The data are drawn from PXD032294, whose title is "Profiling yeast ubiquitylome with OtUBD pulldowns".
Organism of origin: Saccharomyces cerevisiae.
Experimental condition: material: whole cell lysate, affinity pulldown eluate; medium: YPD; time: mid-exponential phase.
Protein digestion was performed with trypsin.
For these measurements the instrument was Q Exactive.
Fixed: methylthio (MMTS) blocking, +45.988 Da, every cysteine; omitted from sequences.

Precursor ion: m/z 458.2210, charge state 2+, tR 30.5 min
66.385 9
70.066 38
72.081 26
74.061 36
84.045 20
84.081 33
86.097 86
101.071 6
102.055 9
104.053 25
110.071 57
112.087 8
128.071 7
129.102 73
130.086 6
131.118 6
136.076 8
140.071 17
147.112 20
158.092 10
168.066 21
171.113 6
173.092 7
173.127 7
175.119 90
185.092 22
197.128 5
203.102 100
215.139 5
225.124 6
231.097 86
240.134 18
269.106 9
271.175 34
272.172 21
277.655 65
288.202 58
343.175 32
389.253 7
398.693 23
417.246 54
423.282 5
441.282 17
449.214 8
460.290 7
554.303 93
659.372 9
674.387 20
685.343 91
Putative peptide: TEMHELR
Est. probability: 0.99
Molecular formula: C37H62N12O13S | Calculated mass: 914.4280 Da | Precursor error: -0.6 ppm | Bond coverage: 5 of 6 | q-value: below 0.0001 | Protein: UBX domain-containing protein 2 (UBX2, Q04228) | Location: 360-366 | Protein's organism: Saccharomyces cerevisiae
Peak annotations: 74.061 [a1] | 84.045 [imm E-H2O] | 86.097 [imm L/I] | 102.055 [imm E] | 104.053 [imm M] | 110.071 [imm H] | 112.087 [imm R-NH3] | 158.092 [y1-NH3] | 175.119 [y1] | 203.102 [a2] | 231.097 [b2] | 269.106 [int(MH)] | 271.175 [y2-NH3] | 277.655 [y4(2+)] | 288.202 [y2] | 343.175 [y5(2+)] | 398.693 [y6-H2O(2+)] | 417.246 [y3] | 449.214 [precursor-H2O(2+)] | 554.303 [y4] | 685.343 [y5]